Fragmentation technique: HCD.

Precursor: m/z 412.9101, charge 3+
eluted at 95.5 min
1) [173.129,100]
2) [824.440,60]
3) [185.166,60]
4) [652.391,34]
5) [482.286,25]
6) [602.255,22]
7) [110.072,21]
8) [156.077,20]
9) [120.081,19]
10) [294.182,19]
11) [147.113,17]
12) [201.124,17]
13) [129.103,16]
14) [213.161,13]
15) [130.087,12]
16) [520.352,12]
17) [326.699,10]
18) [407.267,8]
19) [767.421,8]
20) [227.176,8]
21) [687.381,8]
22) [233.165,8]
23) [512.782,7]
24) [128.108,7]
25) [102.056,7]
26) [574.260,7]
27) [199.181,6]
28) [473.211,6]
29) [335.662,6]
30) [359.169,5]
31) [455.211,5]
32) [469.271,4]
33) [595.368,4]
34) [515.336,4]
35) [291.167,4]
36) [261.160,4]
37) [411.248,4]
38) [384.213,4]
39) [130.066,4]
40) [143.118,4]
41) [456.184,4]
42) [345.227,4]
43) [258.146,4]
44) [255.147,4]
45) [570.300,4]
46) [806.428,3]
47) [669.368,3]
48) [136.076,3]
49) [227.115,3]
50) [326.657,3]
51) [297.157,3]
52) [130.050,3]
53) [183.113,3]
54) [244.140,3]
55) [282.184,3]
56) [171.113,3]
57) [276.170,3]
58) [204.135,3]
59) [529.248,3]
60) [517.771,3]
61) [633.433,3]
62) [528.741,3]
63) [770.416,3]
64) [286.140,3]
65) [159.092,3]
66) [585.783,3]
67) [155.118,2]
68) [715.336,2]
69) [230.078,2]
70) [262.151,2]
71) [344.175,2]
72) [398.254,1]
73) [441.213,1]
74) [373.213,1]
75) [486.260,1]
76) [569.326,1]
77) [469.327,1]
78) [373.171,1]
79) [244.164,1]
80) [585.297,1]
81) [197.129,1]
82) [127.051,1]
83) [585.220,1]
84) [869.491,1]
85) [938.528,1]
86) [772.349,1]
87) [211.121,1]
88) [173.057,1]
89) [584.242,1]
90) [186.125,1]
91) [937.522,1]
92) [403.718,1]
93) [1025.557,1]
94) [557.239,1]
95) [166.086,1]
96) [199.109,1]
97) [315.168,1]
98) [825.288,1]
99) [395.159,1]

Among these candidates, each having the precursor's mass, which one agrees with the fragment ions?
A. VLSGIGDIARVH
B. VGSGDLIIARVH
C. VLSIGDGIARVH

Result: C, VLSIGDGIARVH. For the b and y ions, the match counts are 12 for A, 6 for B and 15 for C.

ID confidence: 0.99
Matched peaks: 110.072: Imm-H, 156.077: y1, 185.166: a2, 213.161: b2, 230.078: internal GDG, 255.147: y2, 258.146: internal SIG, 282.184: b3-H2O, 286.140: internal IGD, 326.699: y6 2+, 373.171: internal SIGD, 384.213: y7 2+, 398.254: internal GIAR, 403.718: y8-H2O 2+, 411.248: y3, 469.271: y9 2+, 482.286: y4, 512.782: y10 2+, 569.326: y11 2+, 595.368: y5, 652.391: y6, 767.421: y7, 806.428: y8-H2O, 824.440: y8, 937.522: y9, 938.528: y9 isotope